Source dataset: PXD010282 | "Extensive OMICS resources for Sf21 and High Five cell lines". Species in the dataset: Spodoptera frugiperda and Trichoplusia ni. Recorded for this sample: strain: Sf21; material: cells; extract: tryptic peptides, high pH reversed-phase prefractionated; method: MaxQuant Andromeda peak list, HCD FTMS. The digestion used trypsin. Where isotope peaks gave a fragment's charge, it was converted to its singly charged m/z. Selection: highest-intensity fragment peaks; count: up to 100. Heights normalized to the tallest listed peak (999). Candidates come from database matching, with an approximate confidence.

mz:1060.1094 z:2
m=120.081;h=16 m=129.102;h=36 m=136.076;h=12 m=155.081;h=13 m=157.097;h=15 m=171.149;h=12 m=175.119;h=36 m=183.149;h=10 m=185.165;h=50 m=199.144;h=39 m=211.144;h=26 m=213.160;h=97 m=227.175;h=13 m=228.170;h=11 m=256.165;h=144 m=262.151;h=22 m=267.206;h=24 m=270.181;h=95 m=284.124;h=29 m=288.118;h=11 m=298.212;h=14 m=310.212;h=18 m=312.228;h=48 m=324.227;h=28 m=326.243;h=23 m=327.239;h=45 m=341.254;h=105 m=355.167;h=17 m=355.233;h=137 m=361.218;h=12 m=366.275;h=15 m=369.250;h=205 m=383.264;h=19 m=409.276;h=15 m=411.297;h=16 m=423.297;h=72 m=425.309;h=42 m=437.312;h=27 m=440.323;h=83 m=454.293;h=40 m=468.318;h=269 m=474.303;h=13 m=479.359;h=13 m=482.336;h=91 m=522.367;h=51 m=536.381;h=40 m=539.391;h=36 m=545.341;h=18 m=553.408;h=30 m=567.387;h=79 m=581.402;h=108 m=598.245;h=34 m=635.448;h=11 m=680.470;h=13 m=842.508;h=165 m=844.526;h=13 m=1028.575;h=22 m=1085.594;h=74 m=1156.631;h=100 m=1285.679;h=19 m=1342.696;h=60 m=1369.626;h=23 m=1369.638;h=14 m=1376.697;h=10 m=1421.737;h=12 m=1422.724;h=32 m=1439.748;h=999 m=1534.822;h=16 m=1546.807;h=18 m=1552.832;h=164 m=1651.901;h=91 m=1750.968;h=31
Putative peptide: LVGVVVLPGEAGGEPSIALVSR
Estimated probability: 99%
Modifications: none | Molecular formula: C95H163N25O29 | Precursor mass error: -0.3 ppm | Intensity explained: 80% | Bonds covered: 17 of 21 | Precursor neutral mass: 2118.204 Da
Marked peaks:
| m/z | ion |
|---|---|
| 175.12 | y1 |
| 262.15 | y2 |
| 361.22 | y3 |
| 474.30 | y4 |
| 545.34 | y5 |
| 842.51 | y8 |
| 1028.58 | y10 |
| 1085.59 | y11 |
| 1156.63 | y12 |
| 1285.68 | y13 |
| 1342.70 | y14 |
| 1439.75 | y15 |
| 1552.83 | y16 |
| 1651.90 | y17 |
| 1750.97 | y18 |
| 213.16 | b2 |
| 270.18 | b3 |
| 369.25 | b4 |
| 468.32 | b5 |
| 567.39 | b6 |
| 680.47 | b7 |
| 1421.74 | y15-H2O |
| 1422.72 | y15-NH3 |
| 1534.82 | y16-H2O |
| 185.17 | a2 |
| 341.25 | a4 |
| 440.32 | a5 |
| 539.39 | a6 |
| 129.10 | internal VG-CO |
| 155.08 | internal PG |
| 157.10 | internal VG |
| 171.15 | internal VV-CO |
| 183.15 | internal LP-CO |
| 199.14 | internal VV |
| 211.14 | internal LP |
| 256.17 | internal VGV |
| 284.12 | internal PGE |
| 298.21 | internal VVV |
| 310.21 | internal VLP |
| 312.23 | internal VVL |
| 355.17 | internal PGEA |
| 355.23 | internal VGVV |
| 409.28 | internal VVLP |
| 411.30 | internal VVVL |